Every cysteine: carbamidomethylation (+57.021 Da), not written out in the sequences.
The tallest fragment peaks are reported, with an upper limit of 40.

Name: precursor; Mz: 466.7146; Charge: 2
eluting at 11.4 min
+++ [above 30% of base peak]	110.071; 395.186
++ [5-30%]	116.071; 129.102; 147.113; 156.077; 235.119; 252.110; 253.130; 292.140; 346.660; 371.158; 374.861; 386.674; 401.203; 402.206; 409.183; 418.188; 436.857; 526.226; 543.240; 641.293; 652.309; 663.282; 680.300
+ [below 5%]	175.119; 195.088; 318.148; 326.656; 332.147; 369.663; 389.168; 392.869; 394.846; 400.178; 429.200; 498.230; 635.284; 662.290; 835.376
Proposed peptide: PGHHNHHP [0.99]
Theoretical neutral mass: 931.4161 Da
Precursor error: -1.6 ppm
Matched intensity: 68%
Cleavages seen: 6 of 7
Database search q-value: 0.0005
Peptide ends: one end was not made by the enzyme
Interpreted peaks: 110.071 -> imm(H); 116.071 -> y1; 195.088 -> int(GH); 235.119 -> y2-H2O; 252.110 -> int(HN); 253.130 -> y2; 292.140 -> b3; 332.147 -> int(GHH); 389.168 -> int(HHN); 400.178 -> b7-H2O++; 401.203 -> a4; 409.183 -> b7++; 418.188 -> y7++; 429.200 -> b4; 526.226 -> int(HHNH); 543.240 -> b5; 641.293 -> y5; 652.309 -> a6; 662.290 -> b6-H2O; 663.282 -> b6-NH3; 680.300 -> b6; 835.376 -> y7

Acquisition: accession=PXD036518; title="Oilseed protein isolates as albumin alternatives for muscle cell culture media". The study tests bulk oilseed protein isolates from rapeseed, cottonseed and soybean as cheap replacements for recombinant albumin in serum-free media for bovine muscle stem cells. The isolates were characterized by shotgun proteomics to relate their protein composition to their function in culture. The sample: organism: Brassica napus; material: rapeseed protein isolate; extract: alkaline extraction, acid precipitation, soluble at pH 7.2, ultrafiltration 3 kDa. Enzyme used for proteolysis: trypsin. Spectra were recorded on Orbitrap Exploris 480 using HCD fragmentation.